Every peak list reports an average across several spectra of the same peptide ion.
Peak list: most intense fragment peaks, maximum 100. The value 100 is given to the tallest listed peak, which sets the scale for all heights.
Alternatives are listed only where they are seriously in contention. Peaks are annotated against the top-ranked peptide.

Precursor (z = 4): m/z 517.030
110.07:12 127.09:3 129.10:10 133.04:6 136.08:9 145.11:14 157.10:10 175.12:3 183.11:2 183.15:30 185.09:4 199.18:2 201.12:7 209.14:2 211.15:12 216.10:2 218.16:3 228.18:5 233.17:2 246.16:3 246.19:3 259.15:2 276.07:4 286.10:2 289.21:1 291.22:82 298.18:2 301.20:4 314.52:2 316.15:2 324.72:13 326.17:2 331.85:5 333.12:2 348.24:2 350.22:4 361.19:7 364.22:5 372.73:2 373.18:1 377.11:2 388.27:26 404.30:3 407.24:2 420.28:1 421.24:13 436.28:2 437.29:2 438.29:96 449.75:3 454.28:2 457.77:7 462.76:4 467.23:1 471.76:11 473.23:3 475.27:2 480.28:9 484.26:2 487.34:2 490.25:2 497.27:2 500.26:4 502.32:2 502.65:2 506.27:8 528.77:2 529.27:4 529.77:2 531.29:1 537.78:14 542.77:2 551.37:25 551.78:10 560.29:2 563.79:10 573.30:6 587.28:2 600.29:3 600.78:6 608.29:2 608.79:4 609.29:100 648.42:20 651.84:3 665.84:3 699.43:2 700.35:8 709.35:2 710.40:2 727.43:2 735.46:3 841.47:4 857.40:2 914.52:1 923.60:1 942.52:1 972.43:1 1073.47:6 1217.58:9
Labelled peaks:
291.22	y1 +K(itraq4)
438.29	y2 +F
551.37	y3 +L
648.42	y4 +P
324.72	y4(2+)
735.46	y5 +S
246.16	b1 +(itraq4)-T
361.19	b2 +D
259.15	b3(2+) +R
727.43	b5 +PL
364.22	b5(2+)
841.47	b6 +N
421.24	b6(2+)
942.52	b7 +T
471.76	b7(2+)
551.78	b8(2+) +C(cam)
1217.58	b9 +D
609.29	b9(2+)
665.84	b10(2+) +I
709.35	b11(2+) +S
420.28	y2-H2O
500.26	b3-NH3
710.40	b5-NH3
462.76	b7-H2O(2+)
542.77	b8-H2O(2+)
600.29	b9-H2O(2+)
600.78	b9-NH3(2+)
700.35	b11-H2O(2+)
218.16	a1
699.43	a5
914.52	a7
157.10	int(SP-CO)
183.11	int(IS-H2O)
183.15	int(PL-CO)
185.09	int(SP)
201.12	int(IS)
211.15	int(PL)
216.10	int(NT)
276.07	int(C(cam)D)
298.18	int(ISP)
316.15	int(DIS)
377.11	int(TC(cam)D)
133.04	imm. C(cam)
145.11	cleaved tag
Plausible peptides:
1) (itraq4)-TDRPLNTC(cam)DISPLFK(itraq4) (confidence 0.99)
Elemental formula: C85[13C]6H149N23[15N]2O27S | Monoisotopic mass: 2064.0917 Da | Cleavages seen: 13 of 14 | Residues whose order the peaks leave open: P4-L5

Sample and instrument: Species of origin: Plasmodium falciparum. Frag. method: HCD.